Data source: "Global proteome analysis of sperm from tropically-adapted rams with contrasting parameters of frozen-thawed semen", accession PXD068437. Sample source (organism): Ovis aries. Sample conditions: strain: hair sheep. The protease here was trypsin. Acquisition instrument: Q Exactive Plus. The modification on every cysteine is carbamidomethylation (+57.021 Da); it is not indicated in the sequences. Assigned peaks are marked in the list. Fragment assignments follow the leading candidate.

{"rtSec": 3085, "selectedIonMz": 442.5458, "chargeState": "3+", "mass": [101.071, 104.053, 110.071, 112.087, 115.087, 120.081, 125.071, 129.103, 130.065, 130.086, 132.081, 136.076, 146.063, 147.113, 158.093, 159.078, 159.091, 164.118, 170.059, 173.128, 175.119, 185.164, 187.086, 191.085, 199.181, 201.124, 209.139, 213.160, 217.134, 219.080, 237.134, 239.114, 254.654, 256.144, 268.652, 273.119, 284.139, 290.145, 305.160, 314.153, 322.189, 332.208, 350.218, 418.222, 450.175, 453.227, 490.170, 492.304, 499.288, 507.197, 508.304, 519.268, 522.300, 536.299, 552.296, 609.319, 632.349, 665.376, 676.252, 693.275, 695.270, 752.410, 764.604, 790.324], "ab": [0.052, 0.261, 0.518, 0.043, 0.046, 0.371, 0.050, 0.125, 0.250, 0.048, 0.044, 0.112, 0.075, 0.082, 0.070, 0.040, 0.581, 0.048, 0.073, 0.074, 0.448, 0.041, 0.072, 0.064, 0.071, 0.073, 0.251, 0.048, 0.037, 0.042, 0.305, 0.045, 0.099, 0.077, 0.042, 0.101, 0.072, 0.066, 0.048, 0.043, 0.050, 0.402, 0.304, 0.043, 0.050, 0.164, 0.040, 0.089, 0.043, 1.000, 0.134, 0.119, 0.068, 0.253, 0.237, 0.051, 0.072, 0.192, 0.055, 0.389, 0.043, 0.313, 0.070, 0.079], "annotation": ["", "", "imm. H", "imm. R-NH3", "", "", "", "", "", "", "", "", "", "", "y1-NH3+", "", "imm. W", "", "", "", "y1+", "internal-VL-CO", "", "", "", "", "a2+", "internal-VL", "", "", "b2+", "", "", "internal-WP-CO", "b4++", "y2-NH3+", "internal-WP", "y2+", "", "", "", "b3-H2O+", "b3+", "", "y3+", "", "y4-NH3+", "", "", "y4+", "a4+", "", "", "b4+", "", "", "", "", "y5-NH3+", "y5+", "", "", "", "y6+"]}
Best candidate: HVLWPWGCDR [confident, 99%]
Formula: C61H84N18O14S
Backbone bonds with an ion: 8 of 9
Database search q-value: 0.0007
Neutral mass: 1324.616 Da
Specificity: one end was not made by the enzyme
Stretches of unproven order: H1-V2